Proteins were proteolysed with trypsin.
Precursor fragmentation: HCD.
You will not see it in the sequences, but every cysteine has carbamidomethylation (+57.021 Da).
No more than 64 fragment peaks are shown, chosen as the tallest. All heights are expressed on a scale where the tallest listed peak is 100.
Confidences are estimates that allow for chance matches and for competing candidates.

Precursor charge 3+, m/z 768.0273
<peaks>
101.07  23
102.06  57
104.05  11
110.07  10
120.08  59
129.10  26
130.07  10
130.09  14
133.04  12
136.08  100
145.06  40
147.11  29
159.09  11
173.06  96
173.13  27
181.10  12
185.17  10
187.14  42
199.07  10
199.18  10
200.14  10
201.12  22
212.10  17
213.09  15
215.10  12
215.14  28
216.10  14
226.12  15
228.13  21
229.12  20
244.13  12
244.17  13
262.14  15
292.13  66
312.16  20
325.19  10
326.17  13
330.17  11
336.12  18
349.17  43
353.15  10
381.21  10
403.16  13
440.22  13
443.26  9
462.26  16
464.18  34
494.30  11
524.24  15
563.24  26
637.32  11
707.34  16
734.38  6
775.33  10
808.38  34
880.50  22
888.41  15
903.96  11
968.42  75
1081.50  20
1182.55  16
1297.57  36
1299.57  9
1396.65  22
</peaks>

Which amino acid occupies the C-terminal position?
Lysine [K].

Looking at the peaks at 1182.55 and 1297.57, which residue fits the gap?
The two peaks differ by 115.02; this matches aspartate (D), residue mass 115.03.

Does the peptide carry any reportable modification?
Yes. Modification list: carbamylation on the N-terminus.

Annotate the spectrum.
y(1)	147.11
y(2)	262.14
y(3)	349.17
y(4)	462.26
y(6)	707.34
y(7)	808.38
y(8)	968.42
y(9)	1081.50
y(10)	1182.55
y(11)	1297.57
y(12)	1396.65
b(1)	173.06
b(2)	336.12
b(3)	464.18
b(4)	563.24
y(1)-H2O	129.10
y(1)-NH3	130.09
y(2)-H2O	244.13
b(6)-H2O	775.33
b(7)-H2O	888.41
a(1)	145.06
internal LS-CO	173.13
internal TI-CO	187.14
internal QV-CO	200.14
internal LS	201.12
internal VD	215.10
internal TI	215.14
internal TN	216.10
internal QV	228.13
internal VE	229.12
internal YQ	292.13
internal VET-H2O	312.16
internal VET	330.17
Imm-Q	101.07
Imm-E	102.06
Imm-M	104.05
Imm-C(cam)	133.04
Imm-Y	136.08

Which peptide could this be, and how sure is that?
(carb)-EYQVETIVDTLCTNMLSDK - confident, 99%

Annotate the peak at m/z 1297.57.
m/z 1297.57: y(11), the last 11 residues (DTLCTNMLSDK), charge 1+.

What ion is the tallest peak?
The m/z 136.08 peak is Imm-Y, meaning the immonium ion of tyrosine.

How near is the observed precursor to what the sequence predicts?
The theoretical m/z is 768.0241, which gives an error of +4.2 ppm.

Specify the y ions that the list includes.
y1, y2, y3, y4, y6, y7, y8, y9, y10, y11 and y12.